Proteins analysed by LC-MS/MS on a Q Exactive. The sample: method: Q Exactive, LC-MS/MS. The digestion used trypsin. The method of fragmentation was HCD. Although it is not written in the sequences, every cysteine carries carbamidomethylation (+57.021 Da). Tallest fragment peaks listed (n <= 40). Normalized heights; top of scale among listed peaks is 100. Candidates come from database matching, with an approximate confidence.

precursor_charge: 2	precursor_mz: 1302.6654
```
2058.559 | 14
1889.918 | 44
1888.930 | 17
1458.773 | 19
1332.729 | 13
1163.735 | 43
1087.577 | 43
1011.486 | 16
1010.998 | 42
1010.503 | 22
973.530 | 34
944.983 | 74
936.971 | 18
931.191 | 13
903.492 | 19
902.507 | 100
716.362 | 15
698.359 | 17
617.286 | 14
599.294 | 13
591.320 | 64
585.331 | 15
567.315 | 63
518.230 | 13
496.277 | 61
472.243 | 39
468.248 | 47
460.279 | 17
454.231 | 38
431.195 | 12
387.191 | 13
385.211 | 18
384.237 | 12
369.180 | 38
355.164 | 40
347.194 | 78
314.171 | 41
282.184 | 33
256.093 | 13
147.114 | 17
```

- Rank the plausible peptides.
  - VVDASIMPSM[Oxidation]VSGNLNAPTIMIAEK (confidence 0.99)

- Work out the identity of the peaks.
  147.114 (y1), 314.171 (b3), 347.194 (y3), 385.211 (b4), 387.191 (int(DASI)), 431.195 (int(PSM[Oxidation]V)), 454.231 (b5-H2O), 460.279 (y4), 472.243 (b5), 518.230 (int(PSM[Oxidation]VS)), 567.315 (b6-H2O), 585.331 (b6), 591.320 (y5), 698.359 (b7-H2O), 716.362 (b7), 902.507 (y8), 944.983 (y18++), 973.530 (y9), 1010.503 (y19++), 1010.998 (y19++ isotope), 1087.577 (y10), 1458.773 (y14)

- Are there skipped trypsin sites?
  There are none.

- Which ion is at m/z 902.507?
  The signal at m/z 902.507 is annotated y8: the last 8 residues (PTIMIAEK), charge 1+.